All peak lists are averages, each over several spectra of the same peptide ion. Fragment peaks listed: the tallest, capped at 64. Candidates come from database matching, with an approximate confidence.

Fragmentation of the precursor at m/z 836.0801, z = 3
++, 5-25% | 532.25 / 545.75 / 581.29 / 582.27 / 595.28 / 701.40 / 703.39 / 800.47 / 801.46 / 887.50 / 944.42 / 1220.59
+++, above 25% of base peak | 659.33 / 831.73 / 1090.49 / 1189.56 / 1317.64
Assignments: y11(2+) = 659.33, b10 = 1189.56, y11 = 1317.64, b9 = 1090.49, y5 = 701.40, y7 = 887.50, y6 = 800.47, b10(2+) = 595.28, b9(2+) = 545.75, b5 = 582.27, y6 iso1 = 801.46, y10 = 1220.59
Proposed peptides:
#1 EIAHMPTYFVPDSMSVWNLLR 90%
Molecular formula: C115H172N28O31S2; Theoretical neutral mass: 2505.2185 Da; Intensity explained: 78%

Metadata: Sample from Zea mays. Peptides were fragmented with CID.